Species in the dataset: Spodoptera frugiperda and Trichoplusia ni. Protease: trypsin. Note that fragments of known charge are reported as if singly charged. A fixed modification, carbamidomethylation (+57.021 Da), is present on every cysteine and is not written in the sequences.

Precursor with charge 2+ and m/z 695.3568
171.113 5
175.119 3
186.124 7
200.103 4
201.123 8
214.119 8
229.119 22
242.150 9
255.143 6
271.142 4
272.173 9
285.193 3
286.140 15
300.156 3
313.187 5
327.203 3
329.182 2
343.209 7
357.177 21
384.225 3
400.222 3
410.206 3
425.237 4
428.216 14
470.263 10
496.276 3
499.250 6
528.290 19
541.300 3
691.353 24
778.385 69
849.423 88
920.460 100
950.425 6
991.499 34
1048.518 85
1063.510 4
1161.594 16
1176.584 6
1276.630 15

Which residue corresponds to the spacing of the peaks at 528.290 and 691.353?
The spacing comes out at 163.063. That corresponds to tyrosine (Y), residue mass 163.063.

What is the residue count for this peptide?
14 residues.

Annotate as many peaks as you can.
175.119 → y1
272.173 → y2
343.209 → y3
528.290 → y5
691.353 → y6
778.385 → y7
849.423 → y8
920.460 → y9
991.499 → y10
1048.518 → y11
1161.594 → y12
1276.630 → y13
229.119 → b2
470.263 → b5
541.300 → b6
255.143 → y2-NH3
201.123 → a2
171.113 → internal LG
200.103 → internal QA
214.119 → internal AAA
242.150 → internal LGA
271.142 → internal GAAA
286.140 → internal DLG
313.187 → internal LGAA
357.177 → internal DLGA

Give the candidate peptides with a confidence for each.
1. IDLGAAASYGQAPR (0.99)

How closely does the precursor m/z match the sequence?
The theoretical value, m/z 695.3597, yields a relative error of -4.2 ppm.

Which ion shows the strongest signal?
At m/z 920.460 the ion is y9, which denotes the last 9 residues (AASYGQAPR), charge 1+.